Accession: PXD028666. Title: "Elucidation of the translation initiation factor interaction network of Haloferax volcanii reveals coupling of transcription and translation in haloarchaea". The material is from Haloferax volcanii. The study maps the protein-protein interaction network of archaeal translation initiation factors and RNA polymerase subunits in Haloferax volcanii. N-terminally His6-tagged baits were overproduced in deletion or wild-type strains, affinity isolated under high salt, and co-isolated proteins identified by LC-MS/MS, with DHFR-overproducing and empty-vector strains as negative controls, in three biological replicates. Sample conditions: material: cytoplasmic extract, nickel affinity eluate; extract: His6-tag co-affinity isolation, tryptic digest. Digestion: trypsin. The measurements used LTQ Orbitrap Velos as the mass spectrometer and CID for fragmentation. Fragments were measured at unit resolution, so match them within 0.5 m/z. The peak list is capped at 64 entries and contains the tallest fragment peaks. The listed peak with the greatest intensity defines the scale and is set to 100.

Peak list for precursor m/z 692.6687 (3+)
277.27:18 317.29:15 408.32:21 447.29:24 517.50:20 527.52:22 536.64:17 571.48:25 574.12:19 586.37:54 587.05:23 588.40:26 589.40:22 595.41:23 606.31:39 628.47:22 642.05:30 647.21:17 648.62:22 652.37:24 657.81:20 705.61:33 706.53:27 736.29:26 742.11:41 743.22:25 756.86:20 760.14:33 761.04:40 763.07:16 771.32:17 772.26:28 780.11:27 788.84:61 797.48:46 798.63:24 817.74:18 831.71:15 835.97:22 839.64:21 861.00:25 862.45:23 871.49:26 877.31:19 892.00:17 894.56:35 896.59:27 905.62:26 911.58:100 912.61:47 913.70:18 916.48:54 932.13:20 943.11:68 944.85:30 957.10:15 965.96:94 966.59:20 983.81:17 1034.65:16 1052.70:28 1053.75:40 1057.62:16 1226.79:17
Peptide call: STFAQAVAEFLNDSDYAVK
Confidence in the match: 99%
Could also be: none in contention
PTMs: none; Monoisotopic mass: 2074.9848 Da; Share of listed intensity explained: 31%; Bond coverage: 9 of 18; Protein: ATPase (cpaF, A0A6C0UNM1); Protein positions: 274-292; Neutral mass: 2074.984 Da; Order taken from the database: S1-T2, F3-A6, A8-E9, D13-S14, D15-Y16, A17-K19
Peak annotations:
277.27 18 unassigned
317.29 15 y3
408.32 21 unassigned
447.29 24 unassigned
517.50 20 unassigned
527.52 22 unassigned
536.64 17 unassigned
571.48 25 unassigned
574.12 19 unassigned
586.37 54 y10^2+
587.05 23 unassigned
588.40 26 b6-18
589.40 22 unassigned
595.41 23 y5
606.31 39 b6
628.47 22 unassigned
642.05 30 unassigned
647.21 17 unassigned
648.62 22 unassigned
652.37 24 unassigned
657.81 20 unassigned
705.61 33 b7
706.53 27 unassigned
736.29 26 y13^2+
742.11 41 unassigned
743.22 25 unassigned
756.86 20 unassigned
760.14 33 unassigned
761.04 40 unassigned
763.07 16 unassigned
771.32 17 unassigned
772.26 28 unassigned
780.11 27 unassigned
788.84 61 unassigned
797.48 46 y7
798.63 24 y7 iso1
817.74 18 unassigned
831.71 15 unassigned
835.97 22 unassigned
839.64 21 unassigned
861.00 25 unassigned
862.45 23 unassigned
871.49 26 unassigned
877.31 19 unassigned
892.00 17 unassigned
894.56 35 y8-17
896.59 27 unassigned
905.62 26 b9
911.58 100 y8
912.61 47 y8 iso1
913.70 18 unassigned
916.48 54 unassigned
932.13 20 unassigned
943.11 68 unassigned
944.85 30 y17^2+
957.10 15 unassigned
965.96 94 unassigned
966.59 20 unassigned
983.81 17 unassigned
1034.65 16 b10-18
1052.70 28 b10
1053.75 40 unassigned
1057.62 16 unassigned
1226.79 17 unassigned